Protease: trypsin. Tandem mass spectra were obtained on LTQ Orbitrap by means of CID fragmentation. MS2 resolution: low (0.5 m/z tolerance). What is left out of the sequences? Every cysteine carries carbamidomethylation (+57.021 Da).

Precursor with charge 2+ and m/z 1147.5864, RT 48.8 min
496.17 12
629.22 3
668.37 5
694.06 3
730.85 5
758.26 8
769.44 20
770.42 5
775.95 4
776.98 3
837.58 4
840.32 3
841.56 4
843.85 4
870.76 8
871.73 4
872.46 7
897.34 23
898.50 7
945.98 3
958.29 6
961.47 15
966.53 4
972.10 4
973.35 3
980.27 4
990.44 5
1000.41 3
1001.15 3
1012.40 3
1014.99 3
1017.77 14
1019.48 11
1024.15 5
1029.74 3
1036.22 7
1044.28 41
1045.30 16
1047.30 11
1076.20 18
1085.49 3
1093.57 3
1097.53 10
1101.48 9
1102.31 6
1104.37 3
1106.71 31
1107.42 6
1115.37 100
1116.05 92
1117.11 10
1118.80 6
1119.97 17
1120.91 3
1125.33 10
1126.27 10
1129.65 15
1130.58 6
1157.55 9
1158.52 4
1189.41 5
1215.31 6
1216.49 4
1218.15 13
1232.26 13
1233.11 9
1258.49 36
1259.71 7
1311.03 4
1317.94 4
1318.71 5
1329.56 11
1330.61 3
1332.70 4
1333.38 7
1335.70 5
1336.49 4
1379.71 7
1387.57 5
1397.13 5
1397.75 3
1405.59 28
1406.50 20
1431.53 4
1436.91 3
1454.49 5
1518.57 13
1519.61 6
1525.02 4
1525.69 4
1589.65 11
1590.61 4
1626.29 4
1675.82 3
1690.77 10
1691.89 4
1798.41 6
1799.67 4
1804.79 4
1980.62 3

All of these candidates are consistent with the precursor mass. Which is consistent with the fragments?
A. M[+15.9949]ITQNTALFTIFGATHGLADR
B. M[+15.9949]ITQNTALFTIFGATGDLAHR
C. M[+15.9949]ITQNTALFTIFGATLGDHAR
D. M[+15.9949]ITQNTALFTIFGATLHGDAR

B fits best. Matches among the b and y ions: 19 for A, 21 for B, 19 for C and 19 for D.

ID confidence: 99%
Assignments: 496.17 y4+ | 668.37 y6+ | 758.26 b7-H2O+ | 769.44 y7+ | 770.42 y7+ isotope | 840.32 y8+ | 897.34 y9+ | 898.50 y9+ isotope | 1017.77 y19++ | 1019.48 b9-NH3+ | 1044.28 y10+ | 1045.30 y10+ isotope | 1157.55 y11+ | 1158.52 y11+ isotope | 1258.49 y12+ | 1379.71 b12-H2O+ | 1387.57 y13-H2O+ | 1405.59 y13+ | 1406.50 y13+ isotope | 1454.49 b13+ | 1518.57 y14+ | 1519.61 y14+ isotope | 1525.69 b14+ | 1589.65 y15+ | 1590.61 y15+ isotope | 1690.77 y16+ | 1691.89 y16+ isotope | 1804.79 y17+